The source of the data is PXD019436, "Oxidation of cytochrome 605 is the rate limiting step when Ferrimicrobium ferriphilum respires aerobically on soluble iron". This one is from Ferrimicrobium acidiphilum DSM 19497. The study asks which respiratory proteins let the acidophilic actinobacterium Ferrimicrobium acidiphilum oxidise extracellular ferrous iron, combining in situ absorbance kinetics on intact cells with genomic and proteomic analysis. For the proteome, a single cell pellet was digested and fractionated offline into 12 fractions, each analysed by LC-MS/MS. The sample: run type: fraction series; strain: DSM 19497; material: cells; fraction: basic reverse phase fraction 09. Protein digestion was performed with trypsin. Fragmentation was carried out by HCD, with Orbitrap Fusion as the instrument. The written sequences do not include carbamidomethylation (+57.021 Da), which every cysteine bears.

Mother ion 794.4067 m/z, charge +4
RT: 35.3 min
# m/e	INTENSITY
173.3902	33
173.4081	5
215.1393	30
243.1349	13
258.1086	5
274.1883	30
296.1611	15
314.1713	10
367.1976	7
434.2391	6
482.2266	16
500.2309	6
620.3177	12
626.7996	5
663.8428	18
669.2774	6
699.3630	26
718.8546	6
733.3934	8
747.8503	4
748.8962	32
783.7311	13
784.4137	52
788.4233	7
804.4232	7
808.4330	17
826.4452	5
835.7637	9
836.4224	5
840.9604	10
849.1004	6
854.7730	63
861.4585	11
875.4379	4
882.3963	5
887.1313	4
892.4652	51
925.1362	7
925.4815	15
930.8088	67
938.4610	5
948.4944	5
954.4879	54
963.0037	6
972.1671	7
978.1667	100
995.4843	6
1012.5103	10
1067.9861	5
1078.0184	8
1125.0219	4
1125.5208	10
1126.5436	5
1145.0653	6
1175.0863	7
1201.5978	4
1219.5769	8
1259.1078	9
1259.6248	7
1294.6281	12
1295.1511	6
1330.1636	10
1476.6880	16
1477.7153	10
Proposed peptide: ELAADLGRPPTEDEIAVASNLSHSQLADVR (prob. 0.99)
Formula: C134H220N40O49
Theoretical neutral mass: 3173.5953 Da
Explained intensity: 75%
Cleavages seen: 17 of 29
Protein's organism: Ferrimicrobium acidiphilum
Order not shown by the fragments: E1-L2, P9-E12, D13-E14, S19-L21, S24-D28, V29-R30
Marked peaks:
  215.14 a2
  243.13 b2
  258.11 int(AAD)
  274.19 y2
  296.16 b3-18
  314.17 b3
  367.20 b4-18
  482.23 b5-18
  500.23 b5
  663.84 y12^2
  669.28 int(PPTEDE)
  699.36 y13^2
  747.85 b14^2
  748.90 y14^2
  783.73 y22^3
  784.41 y15^2
  788.42 y7
  808.43 b8-18
  826.45 b8
  835.76 y23^3
  840.96 y16^2
  854.77 y24^3
  892.47 y25^3
  925.48 y8
  930.81 y26^3
  954.49 y27^3
  963.00 y18^2
  978.17 y28^3
  995.48 y9-17
  1012.51 y9
  1175.09 y22^2
  1476.69 b14-18